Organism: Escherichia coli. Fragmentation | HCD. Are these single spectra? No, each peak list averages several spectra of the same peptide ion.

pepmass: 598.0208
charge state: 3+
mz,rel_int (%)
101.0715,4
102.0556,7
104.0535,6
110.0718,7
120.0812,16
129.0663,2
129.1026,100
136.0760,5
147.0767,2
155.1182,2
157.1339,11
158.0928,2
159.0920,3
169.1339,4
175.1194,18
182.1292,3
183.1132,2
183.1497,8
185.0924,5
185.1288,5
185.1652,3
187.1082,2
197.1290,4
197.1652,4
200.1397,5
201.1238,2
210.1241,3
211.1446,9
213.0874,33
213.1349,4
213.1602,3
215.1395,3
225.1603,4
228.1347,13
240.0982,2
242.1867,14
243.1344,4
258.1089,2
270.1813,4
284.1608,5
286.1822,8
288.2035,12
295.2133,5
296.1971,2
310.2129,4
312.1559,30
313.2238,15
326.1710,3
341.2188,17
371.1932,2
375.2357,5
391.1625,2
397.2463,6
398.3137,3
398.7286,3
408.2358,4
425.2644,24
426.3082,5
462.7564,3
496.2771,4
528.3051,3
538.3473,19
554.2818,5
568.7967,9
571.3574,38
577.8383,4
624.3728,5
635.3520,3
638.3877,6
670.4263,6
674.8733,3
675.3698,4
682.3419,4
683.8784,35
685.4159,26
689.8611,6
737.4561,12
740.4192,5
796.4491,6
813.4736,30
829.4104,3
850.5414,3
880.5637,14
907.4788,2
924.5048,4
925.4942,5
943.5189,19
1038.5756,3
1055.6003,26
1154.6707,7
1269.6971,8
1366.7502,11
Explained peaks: 683.8784 [y11²⁺], 213.0874 [PD internal], 312.1559 [PDV internal], 813.4736 [y6], 685.4159 [y5], 1055.6003 [y8], 425.2644 [y3], 538.3473 [y4], 175.1194 [y1], 120.0812 [imm. F], 313.2238 [b3], 242.1867 [b2], 737.4561 [b7], 288.2035 [y2], 1366.7502 [y11], 157.1339 [AL-CO internal], 211.1446 [LP internal], 1269.6971 [y10], 183.1497 [LP-CO internal], 102.0556 [imm. E], 110.0718 [imm. H], 1154.6707 [y9], 796.4491 [y6-NH3], 638.3877 [b6], 200.1397 [KA internal], 925.4942 [y7-NH3], 554.2818 [PDVLE internal], 185.0924 [PD-CO internal], 185.1288 [AL internal], 426.3082 [b4], 740.4192 [y12²⁺], 295.2133 [b3-H2O], 101.0715 [imm. Q], 213.1349 [y3²⁺], 577.8383 [y9²⁺], 675.3698 [y11-H2O²⁺+i], 243.1344 [LE internal], 225.1603 [b2-NH3], 408.2358 [y3-NH3], 924.5048 [y7-H2O], 682.3419 [PDVLEQ internal], 398.7286 [y6-NH3²⁺], 185.1652 [VL-CO internal], 326.1710 [LPD internal], 528.3051 [y8²⁺], 850.5414 [b8], 215.1395 [LE-CO internal], 674.8733 [y11-H2O²⁺], 398.3137 [a4], 1038.5756 [y8-NH3], 213.1602 [VL internal], 635.3520 [y10²⁺], 462.7564 [y7-H2O²⁺], 296.1971 [b3-NH3], 240.0982 [EQ-H2O internal], 258.1089 [EQ internal], 371.1932 [LEQ internal], 158.0928 [y1-NH3]
Proposed sequence: LKALPDVLEQFIHLR
ID confidence: 0.99
Molecular formula: C84H138N22O21; Calculated mass: 1791.0407 Da; Share of listed intensity explained: 62%; Order not shown by the fragments: L1-K2